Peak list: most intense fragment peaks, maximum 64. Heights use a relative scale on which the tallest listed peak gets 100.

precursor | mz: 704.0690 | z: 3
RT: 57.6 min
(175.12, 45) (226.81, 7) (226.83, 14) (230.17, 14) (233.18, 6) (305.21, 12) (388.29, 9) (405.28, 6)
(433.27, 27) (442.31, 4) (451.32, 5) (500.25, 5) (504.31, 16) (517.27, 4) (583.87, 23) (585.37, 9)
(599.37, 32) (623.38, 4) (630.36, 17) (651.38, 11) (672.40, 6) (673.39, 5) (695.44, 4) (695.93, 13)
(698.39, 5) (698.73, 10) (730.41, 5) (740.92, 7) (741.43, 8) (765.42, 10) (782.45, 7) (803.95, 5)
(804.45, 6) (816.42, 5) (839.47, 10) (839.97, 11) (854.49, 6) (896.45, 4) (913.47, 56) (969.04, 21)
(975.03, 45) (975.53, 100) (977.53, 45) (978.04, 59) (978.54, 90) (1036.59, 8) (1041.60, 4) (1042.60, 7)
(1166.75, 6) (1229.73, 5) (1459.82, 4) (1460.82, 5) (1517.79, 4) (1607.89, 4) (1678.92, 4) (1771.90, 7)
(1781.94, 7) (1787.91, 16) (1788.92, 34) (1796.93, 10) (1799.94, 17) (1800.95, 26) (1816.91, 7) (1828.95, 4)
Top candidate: (tmtpro)-QAFNK(tmtpro)PGELNIDR (99%)
Modifications: a TMTpro tag on the N-terminus and a TMTpro tag on K5
Molecular formula: C81[13C]14H154N22[15N]4O27
Monoisotopic mass: 2109.1828 Da
Precursor mass error: +1.1 ppm
Share of listed intensity explained: 34%
Bond coverage: 10 of 12
Stretches of unproven order: G7-E8, I11-D12
Peak identities:
ion	m/z
y1	175.12
cleaved tag	305.21
a1	405.28
b1	433.27
y4-NH3	500.25
b2	504.31
y4	517.27
b5(2+)	599.37
a3	623.38
y5	630.36
b3	651.38
y9(2+)	673.39
precursor-NH3(3+)	698.39
precursor-NH3(3+) M+1	698.73
y10(2+)	730.41
b8(2+)	740.92
b8(2+) M+1	741.43
b4	765.42
y11(2+)	803.95
y11(2+) M+1	804.45
y7	816.42
y12(2+)	839.47
y12(2+) M+1	839.97
b10(2+)	854.49
y8-NH3	896.45
y8	913.47
y10	1459.82
y10 M+1	1460.82

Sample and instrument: The proteins underwent trypsin digestion. These spectra were measured on Orbitrap Fusion Lumos.